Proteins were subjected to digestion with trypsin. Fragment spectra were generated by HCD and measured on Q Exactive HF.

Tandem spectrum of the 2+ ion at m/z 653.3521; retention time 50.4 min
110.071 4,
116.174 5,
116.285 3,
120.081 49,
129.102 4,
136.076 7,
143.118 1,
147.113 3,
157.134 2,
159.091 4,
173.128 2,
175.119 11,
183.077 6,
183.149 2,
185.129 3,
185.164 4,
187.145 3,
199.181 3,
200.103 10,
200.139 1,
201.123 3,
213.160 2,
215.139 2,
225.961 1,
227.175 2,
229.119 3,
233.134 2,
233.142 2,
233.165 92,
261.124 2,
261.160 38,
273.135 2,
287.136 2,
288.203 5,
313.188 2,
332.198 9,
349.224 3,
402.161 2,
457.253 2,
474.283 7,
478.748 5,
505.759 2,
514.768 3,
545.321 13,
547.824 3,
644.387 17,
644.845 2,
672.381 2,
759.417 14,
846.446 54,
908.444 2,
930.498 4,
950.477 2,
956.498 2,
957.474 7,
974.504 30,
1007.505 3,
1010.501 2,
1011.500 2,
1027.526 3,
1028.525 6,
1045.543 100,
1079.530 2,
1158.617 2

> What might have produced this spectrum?
* FIAQSDVAWLR (prob. 99%)

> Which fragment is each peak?
175.119 [y1]; 288.203 [y2]; 474.283 [y3]; 545.321 [y4]; 644.387 [y5]; 759.417 [y6]; 846.446 [y7]; 974.504 [y8]; 1045.543 [y9]; 1158.617 [y10]; 261.160 [b2]; 332.198 [b3]; 457.253 [y3-NH3]; 956.498 [y8-H2O]; 957.474 [y8-NH3]; 478.748 [y8-H2O^2]; 1027.526 [y9-H2O]; 1028.525 [y9-NH3]; 233.165 [a2]; 157.134 [IA-CO internal]; 185.129 [IA internal]; 200.103 [AQ internal]; 287.136 [AQS internal]; 313.188 [IAQ internal]; 402.161 [AQSD internal]; 120.081 [imm F]; 159.091 [imm W]

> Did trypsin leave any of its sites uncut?
It has none.

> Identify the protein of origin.
Phosphate regulating endopeptidase homolog, X-linked (F2P81_019566, A0A6A4S7H0), residues 485 to 495; number of other genes with the same peptide: 2.